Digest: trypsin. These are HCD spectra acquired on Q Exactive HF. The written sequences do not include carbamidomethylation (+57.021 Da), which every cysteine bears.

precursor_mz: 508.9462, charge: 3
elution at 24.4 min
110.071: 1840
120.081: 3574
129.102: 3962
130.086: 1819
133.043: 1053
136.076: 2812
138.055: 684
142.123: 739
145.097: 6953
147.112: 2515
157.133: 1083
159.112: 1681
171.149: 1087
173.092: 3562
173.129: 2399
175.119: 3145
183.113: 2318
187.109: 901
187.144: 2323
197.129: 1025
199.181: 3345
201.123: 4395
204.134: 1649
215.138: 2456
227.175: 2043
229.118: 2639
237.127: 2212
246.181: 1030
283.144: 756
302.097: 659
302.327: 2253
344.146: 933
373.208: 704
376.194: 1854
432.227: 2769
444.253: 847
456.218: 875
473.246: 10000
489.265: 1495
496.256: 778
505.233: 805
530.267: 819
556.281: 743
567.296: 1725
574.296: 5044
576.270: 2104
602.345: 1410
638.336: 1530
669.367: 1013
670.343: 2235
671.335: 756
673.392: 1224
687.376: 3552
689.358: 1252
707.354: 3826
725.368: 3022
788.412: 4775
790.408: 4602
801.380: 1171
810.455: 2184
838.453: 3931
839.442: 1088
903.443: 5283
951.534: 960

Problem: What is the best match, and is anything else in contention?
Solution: ARPNGAASLLTPSGGR - 99%

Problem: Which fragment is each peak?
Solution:
y1: 175.119
y4: 376.194
y5: 473.246
y5^2+: 237.127
y6: 574.296
y7: 687.376
y9^2+: 444.253
b5: 496.256
b6: 567.296
b7: 638.336
b8: 725.368
b9: 838.453
b10: 951.534
y5-NH3: 456.218
y6-H2O: 556.281
y7-H2O: 669.367
y7-NH3: 670.343
b8-H2O: 707.354
a9: 810.455